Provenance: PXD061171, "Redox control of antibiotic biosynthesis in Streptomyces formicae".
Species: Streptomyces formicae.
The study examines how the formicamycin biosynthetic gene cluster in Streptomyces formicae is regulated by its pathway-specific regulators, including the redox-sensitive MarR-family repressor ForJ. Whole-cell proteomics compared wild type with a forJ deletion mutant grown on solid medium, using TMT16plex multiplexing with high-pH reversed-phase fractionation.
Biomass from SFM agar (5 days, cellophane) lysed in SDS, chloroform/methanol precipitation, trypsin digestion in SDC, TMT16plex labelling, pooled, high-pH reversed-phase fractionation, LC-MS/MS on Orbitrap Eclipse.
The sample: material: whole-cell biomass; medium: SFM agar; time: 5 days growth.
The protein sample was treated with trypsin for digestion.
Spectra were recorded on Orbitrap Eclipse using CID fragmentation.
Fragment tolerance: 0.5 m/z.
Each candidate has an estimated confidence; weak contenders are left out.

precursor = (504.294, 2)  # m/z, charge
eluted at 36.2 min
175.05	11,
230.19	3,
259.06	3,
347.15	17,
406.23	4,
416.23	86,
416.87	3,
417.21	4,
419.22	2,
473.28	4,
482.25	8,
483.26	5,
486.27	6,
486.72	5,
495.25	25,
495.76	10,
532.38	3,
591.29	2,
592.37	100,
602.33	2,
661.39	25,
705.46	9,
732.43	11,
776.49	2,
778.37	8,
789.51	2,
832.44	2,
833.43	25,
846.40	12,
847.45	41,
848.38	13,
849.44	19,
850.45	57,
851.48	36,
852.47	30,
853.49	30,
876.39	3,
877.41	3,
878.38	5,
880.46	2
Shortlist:
#1 [TMTpro]-TGELAGR (95%)
Chemical formula: C36[13C]7H75N11[15N]2O14
Calculated monoisotopic mass: 1006.5732 Da
Intensity explained: 41%
Bonds covered: 5 of 6
Source protein: ABC transporter ATP-binding protein (J4032_09875, A0ABY3WMK4)
Location: 378-384
Stretches of unproven order: G2-E3
Labelled peaks: 175.05 [y1] | 406.23 [b1] | 416.23 [y4] | 495.25 [prec-H2O++] | 592.37 [b3] | 602.33 [y6] | 705.46 [b4] | 776.49 [b5] | 833.43 [b6]